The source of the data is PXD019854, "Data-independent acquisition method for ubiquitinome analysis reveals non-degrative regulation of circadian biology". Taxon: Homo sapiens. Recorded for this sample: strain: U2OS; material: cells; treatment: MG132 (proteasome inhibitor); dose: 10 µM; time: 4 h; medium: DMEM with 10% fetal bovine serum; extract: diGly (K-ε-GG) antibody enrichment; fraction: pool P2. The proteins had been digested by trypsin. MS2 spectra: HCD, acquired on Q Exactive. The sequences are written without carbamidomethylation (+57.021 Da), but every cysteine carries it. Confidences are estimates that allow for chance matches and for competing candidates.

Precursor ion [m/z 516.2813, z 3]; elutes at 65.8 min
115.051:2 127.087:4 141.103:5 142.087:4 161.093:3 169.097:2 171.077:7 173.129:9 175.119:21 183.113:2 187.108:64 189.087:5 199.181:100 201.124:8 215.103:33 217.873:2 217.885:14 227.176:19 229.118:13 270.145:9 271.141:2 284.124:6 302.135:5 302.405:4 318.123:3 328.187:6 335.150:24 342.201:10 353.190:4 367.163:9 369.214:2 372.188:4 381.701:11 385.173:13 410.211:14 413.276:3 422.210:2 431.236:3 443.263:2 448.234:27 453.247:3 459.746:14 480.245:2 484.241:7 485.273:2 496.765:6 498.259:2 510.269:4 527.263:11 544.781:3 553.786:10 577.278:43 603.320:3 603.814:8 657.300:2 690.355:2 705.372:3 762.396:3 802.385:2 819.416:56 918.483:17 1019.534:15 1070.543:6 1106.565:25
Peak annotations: internal-ST-CO 161.093 | internal-VS-H2O 169.097 | internal-ST-H2O 171.077 | internal-TV-CO 173.129 | y1 175.119 | internal-TV-H2O 183.113 | internal-VS 187.108 | internal-ST 189.087 | a2 199.181 | internal-TV 201.124 | internal-DV 215.103 | b2 227.176 | internal-ID 229.118 | internal-DVS-H2O 284.124 | internal-DVS 302.135 | y2-NH3 318.123 | internal-IDV 328.187 | y2 335.150 | b3 342.201 | internal-K(+114.04)E 372.188 | y5++ 410.211 | internal-TVK(+114.04) 443.263 | y3 448.234 | y6++ 459.746 | internal-K(+114.04)EL 485.273 | y7++ 510.269 | y8-H2O++ 544.781 | y8++ 553.786 | y4 577.278 | y9++ 603.320 | y5-NH3 802.385 | y5 819.416 | y6 918.483 | y7 1019.534 | y8 1106.565
Matches: {"IIDVSTVK(+114.04)ELCR": "firm"}
Calculated mass: 1545.8185 Da; Precursor error: +2.3 ppm; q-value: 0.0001; Observed mass: 1545.822 Da